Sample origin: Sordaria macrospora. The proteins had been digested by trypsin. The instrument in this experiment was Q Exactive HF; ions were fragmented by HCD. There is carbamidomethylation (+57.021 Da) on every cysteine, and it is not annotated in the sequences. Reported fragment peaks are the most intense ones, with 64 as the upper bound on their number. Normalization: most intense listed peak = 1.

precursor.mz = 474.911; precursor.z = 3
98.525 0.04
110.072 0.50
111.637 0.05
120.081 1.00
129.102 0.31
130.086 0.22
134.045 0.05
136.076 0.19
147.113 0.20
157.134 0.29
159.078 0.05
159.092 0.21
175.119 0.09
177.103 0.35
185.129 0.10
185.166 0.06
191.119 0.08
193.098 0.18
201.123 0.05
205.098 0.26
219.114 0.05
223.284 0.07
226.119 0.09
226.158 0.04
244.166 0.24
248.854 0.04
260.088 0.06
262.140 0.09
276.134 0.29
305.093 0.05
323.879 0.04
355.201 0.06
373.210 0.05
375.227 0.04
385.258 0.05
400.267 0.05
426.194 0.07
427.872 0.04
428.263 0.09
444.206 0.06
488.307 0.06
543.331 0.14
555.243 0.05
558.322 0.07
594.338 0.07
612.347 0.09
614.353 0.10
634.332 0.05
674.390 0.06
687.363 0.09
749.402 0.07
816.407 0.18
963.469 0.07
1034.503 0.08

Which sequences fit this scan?
1) LAGFAFEEGKEPK [strong]

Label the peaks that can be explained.
m/z 120.081: Imm-F
m/z 129.102: y1-H2O
m/z 130.086: y1-NH3
m/z 147.113: y1
m/z 157.134: a2
m/z 185.129: b2
m/z 244.166: y2
m/z 276.134: int AGF
m/z 355.201: y3-H2O
m/z 373.210: y3
m/z 444.206: int EEGK
m/z 558.322: y5
m/z 687.363: y6
m/z 816.407: y7
m/z 963.469: y8
m/z 1034.503: y9
Probable co-eluting peptide: RLSAPSHWLLDK, 3+, precursor 474.93. Ions: y2 262.140, b4 428.263, y4 488.307, b6 612.347, b7 749.402